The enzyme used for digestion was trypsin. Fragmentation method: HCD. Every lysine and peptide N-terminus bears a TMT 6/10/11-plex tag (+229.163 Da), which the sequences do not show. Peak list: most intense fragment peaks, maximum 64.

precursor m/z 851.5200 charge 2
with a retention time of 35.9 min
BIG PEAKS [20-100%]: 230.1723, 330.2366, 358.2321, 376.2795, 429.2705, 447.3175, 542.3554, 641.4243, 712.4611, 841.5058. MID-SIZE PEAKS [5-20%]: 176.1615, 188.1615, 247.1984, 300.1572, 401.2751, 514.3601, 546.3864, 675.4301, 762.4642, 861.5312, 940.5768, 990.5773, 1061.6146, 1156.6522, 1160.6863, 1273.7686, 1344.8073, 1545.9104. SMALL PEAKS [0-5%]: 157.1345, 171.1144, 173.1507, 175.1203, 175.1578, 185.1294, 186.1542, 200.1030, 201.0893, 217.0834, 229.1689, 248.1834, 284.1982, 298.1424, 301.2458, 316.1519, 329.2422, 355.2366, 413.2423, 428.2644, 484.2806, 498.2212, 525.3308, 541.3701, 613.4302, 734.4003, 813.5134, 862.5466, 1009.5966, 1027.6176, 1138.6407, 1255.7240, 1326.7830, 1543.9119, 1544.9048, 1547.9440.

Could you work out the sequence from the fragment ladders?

The uncharged mass of the precursor at m/z 851.5200 (2+) is 1701.025 Da.

Reading the y ions from the C-terminus, with water plus a proton (19.018) as the start:
y1 376.2795: +357.2617 = K(+229.16)
y2 447.3175: +71.0380 = A
y3 546.3864: +99.0689 = V
y4 675.4301: +129.0437 = E
y5 762.4642: +87.0341 = S
y6 861.5312: +99.0670 = V
y7 990.5773: +129.0461 = E
y8 1061.6146: +71.0373 = A
y9 1160.6863: +99.0717 = V
y10 1273.7686: +113.0823 = L/I
y11 1344.8073: +71.0387 = A
Subtracting the last y ion from MH+: 357.23 = Q with the terminal +229.16

b series, N-terminal residue first, counted from a proton (1.007):
b1 358.2321: +357.2248 = Q with the terminal +229.16
b2 429.2705: +71.0384 = A
b3 542.3554: +113.0849 = L/I
b4 641.4243: +99.0689 = V
b5 712.4611: +71.0368 = A
b6 841.5058: +129.0447 = E
b7 940.5768: +99.0710 = V
b8 1027.6176: +87.0408 = S
b9 1156.6522: +129.0346 = E
b10 1255.7240: +99.0718 = V
From the final b ion to the full peptide (MH+, water subtracted): 428.30 = possibly A + K(+229.16)

Result: QAIVAEVSEVAK, 1701.008 Da (calculated). The steps do not tell L from I, so the letters chosen there are not shown by the ladders.

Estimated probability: 99%
Identified fragments: intact tag (230.1723), b2+ (429.2705), b3+ (542.3554), b1+ (358.2321), b4+ (641.4243), y1+ (376.2795), y2+ (447.3175), a1+ (330.2366), b6+ (841.5058), b5+ (712.4611), y5+ (762.4642), y8+ (1061.6146), y3+ (546.3864), a3+ (514.3601), a2+ (401.2751), y9+ (1160.6863), y6+ (861.5312), b7+ (940.5768), y7+ (990.5773), b9+ (1156.6522), int VAE (300.1572), y4+ (675.4301), y11+ (1344.8073), y10+ (1273.7686), b8+ (1027.6176), b9-H2O+ (1138.6407), b10+ (1255.7240), int EVS (316.1519), a4+ (613.4302), a6+ (813.5134), int AIV (284.1982), int EVS-H2O (298.1424), int AE (201.0893), int VA (171.1144), int AI (185.1294), b8-H2O+ (1009.5966), int AI-CO (157.1345), int AIVA (355.2366), int SE (217.0834), int IVAE (413.2423), b3-NH3+ (525.3308)